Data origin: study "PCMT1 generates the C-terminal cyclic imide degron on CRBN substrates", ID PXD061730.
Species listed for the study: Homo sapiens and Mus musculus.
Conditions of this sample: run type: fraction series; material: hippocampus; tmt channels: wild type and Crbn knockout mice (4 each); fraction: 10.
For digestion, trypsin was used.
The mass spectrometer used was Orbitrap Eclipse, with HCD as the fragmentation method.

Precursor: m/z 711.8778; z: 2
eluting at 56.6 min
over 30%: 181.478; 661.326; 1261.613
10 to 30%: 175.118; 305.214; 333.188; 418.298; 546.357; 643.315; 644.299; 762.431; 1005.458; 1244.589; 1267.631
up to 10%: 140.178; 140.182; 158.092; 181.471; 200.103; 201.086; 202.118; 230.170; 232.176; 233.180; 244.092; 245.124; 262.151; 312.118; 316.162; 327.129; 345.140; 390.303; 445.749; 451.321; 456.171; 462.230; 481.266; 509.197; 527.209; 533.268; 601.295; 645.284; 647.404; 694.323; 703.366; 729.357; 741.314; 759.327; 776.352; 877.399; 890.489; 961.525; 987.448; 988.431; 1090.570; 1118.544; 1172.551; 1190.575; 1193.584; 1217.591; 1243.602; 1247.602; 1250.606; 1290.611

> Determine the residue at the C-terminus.
Residue: arginine (R).

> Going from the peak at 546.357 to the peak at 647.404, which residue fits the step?
The residue matching the gap of 101.047 is threonine (T), residue mass 101.048.

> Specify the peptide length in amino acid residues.
Peptide length = 10 residues.

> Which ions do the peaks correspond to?
175.12 = y1 +R, 262.15 = y2 +S, 333.19 = y3 +A, 462.23 = y4 +E, 533.27 = y5 +A, 661.33 = y6 +Q, 776.35 = y7 +D, 877.40 = y8 +T, 1005.46 = y9 +Q, 418.30 = b1 +(tmtpro)-L, 546.36 = b2 +Q, 647.40 = b3 +T, 762.43 = b4 +D, 890.49 = b5 +Q, 961.53 = b6 +A, 1090.57 = b7 +E, 158.09 = y1-NH3, 245.12 = y2-NH3, 316.16 = y3-NH3, 643.32 = y6-H2O, 644.30 = y6-NH3, 759.33 = y7-NH3, 987.45 = y9-H2O, 988.43 = y9-NH3, 390.30 = a1, 703.37 = parent-NH3++, 200.10 = QA internal, 201.09 = AE internal, 244.09 = DQ internal, 327.13 = QTD-H2O internal, 345.14 = QTD internal, 305.21 = intact tag

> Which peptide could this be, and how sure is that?
  (tmtpro)-LQTDQAEASR	very strong

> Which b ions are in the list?
b1, b2, b3, b4, b5, b6 and b7.